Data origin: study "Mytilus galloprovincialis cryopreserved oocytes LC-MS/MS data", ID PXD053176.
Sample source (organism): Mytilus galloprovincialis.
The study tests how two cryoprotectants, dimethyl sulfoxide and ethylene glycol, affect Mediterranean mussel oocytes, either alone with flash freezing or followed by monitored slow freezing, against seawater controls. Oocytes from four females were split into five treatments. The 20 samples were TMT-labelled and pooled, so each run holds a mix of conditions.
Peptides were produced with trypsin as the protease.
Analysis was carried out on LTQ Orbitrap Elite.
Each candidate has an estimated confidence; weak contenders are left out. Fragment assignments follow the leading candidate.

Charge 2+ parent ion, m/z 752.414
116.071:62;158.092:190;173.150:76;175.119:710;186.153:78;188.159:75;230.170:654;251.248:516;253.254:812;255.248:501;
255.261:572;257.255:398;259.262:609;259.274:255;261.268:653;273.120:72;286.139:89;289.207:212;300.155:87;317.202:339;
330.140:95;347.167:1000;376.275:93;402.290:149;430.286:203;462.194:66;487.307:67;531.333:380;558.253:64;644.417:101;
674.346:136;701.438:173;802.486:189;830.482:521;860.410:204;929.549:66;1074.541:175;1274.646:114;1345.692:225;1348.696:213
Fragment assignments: y3 = 347.167, y1 = 175.119, intact tag = 230.170, b6 = 830.482, b3 = 531.333, b1 = 317.202, a1 = 289.207, y8 = 860.410, b2 = 430.286, y1-NH3 = 158.092, a6 = 802.486, y10 = 1074.541, b5 = 701.438, a2 = 402.290, y6 = 674.346, b4 = 644.417, y3-NH3 = 330.140, internal GEV = 286.139, internal LGE = 300.155, y2-NH3 = 273.120, b7 = 929.549, y4 = 462.194, y5-NH3 = 558.253
Candidate: (+229.16)-SLTLGEVLDGDR, 99%
Formula: C61[13C]4H111N16[15N]O23; Theoretical neutral mass: 1502.8143 Da; Share of listed intensity explained: 52%; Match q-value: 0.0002; Observed mass: 1502.813 Da